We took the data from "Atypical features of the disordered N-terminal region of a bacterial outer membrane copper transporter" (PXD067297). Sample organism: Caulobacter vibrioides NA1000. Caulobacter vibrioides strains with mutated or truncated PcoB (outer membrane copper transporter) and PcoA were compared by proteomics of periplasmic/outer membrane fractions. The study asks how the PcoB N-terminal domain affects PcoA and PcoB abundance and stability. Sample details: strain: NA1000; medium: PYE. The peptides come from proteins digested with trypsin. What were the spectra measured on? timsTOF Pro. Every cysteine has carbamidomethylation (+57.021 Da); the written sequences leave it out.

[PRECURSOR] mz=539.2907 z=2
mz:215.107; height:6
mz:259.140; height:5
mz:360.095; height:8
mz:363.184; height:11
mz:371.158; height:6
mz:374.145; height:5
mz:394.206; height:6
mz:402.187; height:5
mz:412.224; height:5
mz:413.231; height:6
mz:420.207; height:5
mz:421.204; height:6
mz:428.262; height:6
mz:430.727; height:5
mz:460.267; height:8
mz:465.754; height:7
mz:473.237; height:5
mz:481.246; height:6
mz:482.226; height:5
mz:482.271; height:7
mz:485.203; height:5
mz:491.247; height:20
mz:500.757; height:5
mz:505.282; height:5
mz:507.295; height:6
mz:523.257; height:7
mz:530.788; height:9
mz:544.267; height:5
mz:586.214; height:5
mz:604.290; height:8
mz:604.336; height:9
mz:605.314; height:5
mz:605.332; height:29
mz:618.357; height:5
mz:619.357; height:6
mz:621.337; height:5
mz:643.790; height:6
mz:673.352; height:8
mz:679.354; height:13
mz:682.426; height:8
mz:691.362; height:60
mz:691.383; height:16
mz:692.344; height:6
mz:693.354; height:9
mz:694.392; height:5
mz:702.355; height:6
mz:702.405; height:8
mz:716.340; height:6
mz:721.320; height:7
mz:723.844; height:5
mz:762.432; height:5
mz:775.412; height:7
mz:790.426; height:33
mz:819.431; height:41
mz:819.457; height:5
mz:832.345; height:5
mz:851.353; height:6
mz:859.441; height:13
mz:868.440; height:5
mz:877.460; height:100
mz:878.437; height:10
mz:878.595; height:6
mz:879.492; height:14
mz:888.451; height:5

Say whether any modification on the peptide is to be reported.
No, there is none to report.

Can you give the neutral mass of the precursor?
Result 1076.567 Da; calc: (m/z − 1.00728) × 2.

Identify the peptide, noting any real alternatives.
  SISVSLAGTDK: 0.99

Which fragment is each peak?
363.184 is y3, 420.207 is y4, 430.727 is y9-NH3^2, 473.237 is y5-H2O, 491.247 is y5, 604.336 is y6, 673.352 is y7-H2O, 691.362 is y7, 790.426 is y8, 859.441 is y9-H2O, 877.460 is y9

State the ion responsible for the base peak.
For m/z 877.460, the assignment is y9: the last 9 residues (SVSLAGTDK), charge 1+.